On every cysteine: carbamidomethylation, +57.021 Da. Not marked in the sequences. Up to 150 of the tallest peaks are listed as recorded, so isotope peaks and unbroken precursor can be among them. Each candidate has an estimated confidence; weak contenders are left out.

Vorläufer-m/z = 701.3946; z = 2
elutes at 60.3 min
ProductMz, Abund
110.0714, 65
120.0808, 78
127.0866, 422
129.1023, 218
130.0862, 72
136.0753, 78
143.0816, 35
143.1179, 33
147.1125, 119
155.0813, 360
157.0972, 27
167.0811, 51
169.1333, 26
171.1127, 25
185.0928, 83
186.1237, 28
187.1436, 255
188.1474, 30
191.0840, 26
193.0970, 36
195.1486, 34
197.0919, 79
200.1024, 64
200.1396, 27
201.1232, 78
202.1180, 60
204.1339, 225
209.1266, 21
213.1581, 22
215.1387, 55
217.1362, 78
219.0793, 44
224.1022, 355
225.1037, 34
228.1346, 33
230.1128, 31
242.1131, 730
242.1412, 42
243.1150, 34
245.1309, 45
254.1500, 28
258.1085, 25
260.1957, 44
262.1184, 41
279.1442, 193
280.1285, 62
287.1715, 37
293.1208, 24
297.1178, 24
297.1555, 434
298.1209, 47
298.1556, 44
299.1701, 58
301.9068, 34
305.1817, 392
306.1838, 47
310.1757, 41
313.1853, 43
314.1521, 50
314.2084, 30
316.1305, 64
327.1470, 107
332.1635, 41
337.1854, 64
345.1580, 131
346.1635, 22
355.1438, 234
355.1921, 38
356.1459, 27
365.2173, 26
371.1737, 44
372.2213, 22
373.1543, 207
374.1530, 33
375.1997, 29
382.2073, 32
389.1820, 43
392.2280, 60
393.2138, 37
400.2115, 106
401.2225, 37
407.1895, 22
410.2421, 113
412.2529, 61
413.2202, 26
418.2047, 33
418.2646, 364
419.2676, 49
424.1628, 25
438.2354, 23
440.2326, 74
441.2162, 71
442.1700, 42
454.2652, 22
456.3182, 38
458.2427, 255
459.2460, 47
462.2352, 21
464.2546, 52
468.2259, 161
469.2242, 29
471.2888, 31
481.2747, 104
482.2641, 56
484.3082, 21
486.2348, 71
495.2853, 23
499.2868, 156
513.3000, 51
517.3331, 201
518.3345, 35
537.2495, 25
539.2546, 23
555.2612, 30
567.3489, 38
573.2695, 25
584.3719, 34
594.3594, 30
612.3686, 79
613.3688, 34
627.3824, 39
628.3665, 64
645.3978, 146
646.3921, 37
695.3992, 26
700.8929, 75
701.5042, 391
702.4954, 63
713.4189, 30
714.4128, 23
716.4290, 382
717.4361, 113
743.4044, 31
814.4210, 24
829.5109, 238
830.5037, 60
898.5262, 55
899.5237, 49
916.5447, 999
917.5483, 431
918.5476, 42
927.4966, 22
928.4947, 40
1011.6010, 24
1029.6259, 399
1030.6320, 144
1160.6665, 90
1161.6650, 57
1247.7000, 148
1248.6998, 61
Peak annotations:
mz,ion
127.0866,a2
129.1023,y1-H2O
130.0862,y1-NH3
147.1125,y1
155.0813,b2
157.0972,int. PS-CO
167.0811,int. PS-H2O
185.0928,int. PS
186.1237,y2-H2O
187.1436,int. LT-CO
188.1474,int. LT-CO iso1
191.0840,int. SM-CO
200.1024,int. AQ
200.1396,int. QV-CO
201.1232,int. IS
204.1339,y2
213.1581,int. VL
215.1387,int. LT
217.1362,int. MI-CO
219.0793,int. SM
224.1022,b3-H2O
225.1037,b3-H2O iso1
228.1346,int. QV
242.1131,b3
243.1150,b3 iso1
245.1309,int. MI
287.1715,y3-H2O
298.1209,int. PSM-H2O
299.1701,int. AQV
305.1817,y3
306.1838,y3 iso1
313.1853,int. LAQ
314.1521,int. SMI-H2O
314.2084,int. ISL
316.1305,int. PSM
332.1635,int. SMI
345.1580,a4
346.1635,a4 iso1
355.1438,b4-H2O
356.1459,b4-H2O iso1
373.1543,b4
412.2529,int. LAQV
418.2646,y4
419.2676,y4 iso1
458.2427,a5
459.2460,a5 iso1
468.2259,b5-H2O
486.2348,b5
517.3331,y5
518.3345,y5 iso1
555.2612,b6-H2O
573.2695,b6
627.3824,y6-H2O
628.3665,y6-NH3
645.3978,y6
716.4290,y7
717.4361,y7 iso1
829.5109,y8
898.5262,y9-H2O
899.5237,y9-H2O iso1
916.5447,y9
917.5483,y9 iso1
918.5476,y9 iso2
1029.6259,y10
1030.6320,y10 iso1
1160.6665,y11
1161.6650,y11 iso1
1247.7000,y12
1248.6998,y12 iso1
Suggested sequence: GPSMISLAQVLTGK
Reliability: 0.99
Theoretical neutral mass: 1400.7697 Da; Precursor error: +3.5 ppm; Intensity explained: 69%; Cleavages seen: 12 of 13; Stretches of unproven order: G1-P2

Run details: For digestion, trypsin was used. The peptide ions were fragmented by HCD; the mass spectrometer was Q Exactive.